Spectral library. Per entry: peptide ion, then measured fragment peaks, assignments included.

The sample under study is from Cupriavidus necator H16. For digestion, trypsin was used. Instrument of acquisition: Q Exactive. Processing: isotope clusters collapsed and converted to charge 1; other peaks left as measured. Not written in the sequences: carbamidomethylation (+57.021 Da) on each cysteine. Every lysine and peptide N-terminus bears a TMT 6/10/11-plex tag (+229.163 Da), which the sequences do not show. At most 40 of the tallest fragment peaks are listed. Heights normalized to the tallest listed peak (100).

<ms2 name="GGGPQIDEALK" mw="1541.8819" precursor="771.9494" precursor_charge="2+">
<x>136.077 147.114 155.083 173.151 175.120 186.154 226.156 230.172 244.167 287.194 301.189 329.240 344.215 372.244 372.283 376.278 400.278 401.237 416.217 442.325 489.363 501.326 529.301 541.393 545.279 560.400 626.348 644.348 689.443 739.435 804.470 844.428 854.460 915.465 983.504 1014.533 1054.541 1167.631 1242.644 1387.781</x>
<ab>8 17 19 12 9 11 12 100 37 25 91 10 8 8 12 35 20 12 20 11 11 15 12 9 26 12 17 19 18 9 12 57 26 68 11 36 14 9 19 56</ab>
<label>"" "" "" "" "" "" "" "cleaved tag" "" "b1" "" "" "b2" "" "" "y1" "" "b3" "" "" "y2" "" "" "" "" "y3" "b5" "" "y4" "b6" "y5" "" "b7" "" "b8" "" "b9" "b10" "" ""</label>
</ms2>
Certainty: 0.99

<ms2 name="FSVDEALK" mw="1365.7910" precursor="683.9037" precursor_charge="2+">
<x>110.072 120.082 136.076 143.118 173.151 175.120 183.089 186.154 225.044 230.171 239.096 299.063 349.245 355.071 359.030 376.277 377.240 379.742 380.243 464.270 489.362 532.367 532.821 560.399 563.341 639.849 678.367 689.441 804.471 807.410 878.447 990.571 991.535 1052.537 1137.636 1194.670 1206.646 1211.688 1348.792 1366.800</x>
<ab>5 14 6 4 11 9 5 7 4 68 5 5 8 5 13 30 10 3 27 9 8 5 6 9 5 3 18 10 6 9 9 6 5 5 6 4 30 42 5 100</ab>
<label>"" "F immonium" "" "" "" "" "" "" "" "cleaved tag" "" "" "a1" "" "" "y1" "b1" "" "" "b2" "y2" "" "" "y3" "b3" "" "b4" "y4" "y5" "b5" "b6" "y7" "b7" "" "" "" "" "" "" "precursor"</label>
</ms2>
Certainty: 0.99